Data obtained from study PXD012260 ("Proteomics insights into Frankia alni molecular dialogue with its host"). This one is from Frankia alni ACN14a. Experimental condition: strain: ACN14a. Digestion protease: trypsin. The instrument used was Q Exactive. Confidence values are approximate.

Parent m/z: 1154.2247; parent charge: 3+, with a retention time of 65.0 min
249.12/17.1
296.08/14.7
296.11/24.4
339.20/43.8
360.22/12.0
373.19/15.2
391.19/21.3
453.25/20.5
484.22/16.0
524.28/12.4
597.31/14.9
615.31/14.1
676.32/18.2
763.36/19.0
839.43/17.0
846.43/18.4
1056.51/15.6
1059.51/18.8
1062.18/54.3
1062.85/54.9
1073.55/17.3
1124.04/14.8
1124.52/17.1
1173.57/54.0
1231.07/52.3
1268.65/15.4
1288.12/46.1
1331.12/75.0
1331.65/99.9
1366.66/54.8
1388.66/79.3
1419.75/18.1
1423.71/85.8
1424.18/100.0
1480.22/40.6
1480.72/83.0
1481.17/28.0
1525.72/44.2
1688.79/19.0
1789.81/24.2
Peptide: EFPQLNASLDVEAGTVTYHGEENLGIAVDSER, 99%
Calculated monoisotopic mass: 3459.6430 Da
Mass error: +2.7 ppm
Intensity explained: 69%
Backbone bonds with an ion: 18 of 31
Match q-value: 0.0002
Protein's organism: Frankia alni
Neutral mass: 3459.652 Da
Explained peaks: [(391.19, "y3"), (676.32, "y6"), (846.43, "y8"), (1073.55, "y10"), (1331.65, "y12"), (1388.66, "y13"), (1525.72, "y14"), (763.36, "y14^2"), (1688.79, "y15"), (1789.81, "y16"), (1059.51, "y20^2"), (1124.04, "y21^2"), (1173.57, "y22^2"), (1231.07, "y23^2"), (1331.12, "y25^2"), (1366.66, "y26^2"), (1480.22, "y28^2"), (1062.18, "y30^3"), (615.31, "b5"), (373.19, "y3-H2O"), (484.22, "b4-H2O"), (597.31, "b5-H2O"), (1056.51, "b20-H2O^2"), (249.12, "a2"), (339.20, "int. PQL"), (453.25, "int. PQLN"), (524.28, "int. PQLNA"), (1480.72, "y28^2+i")]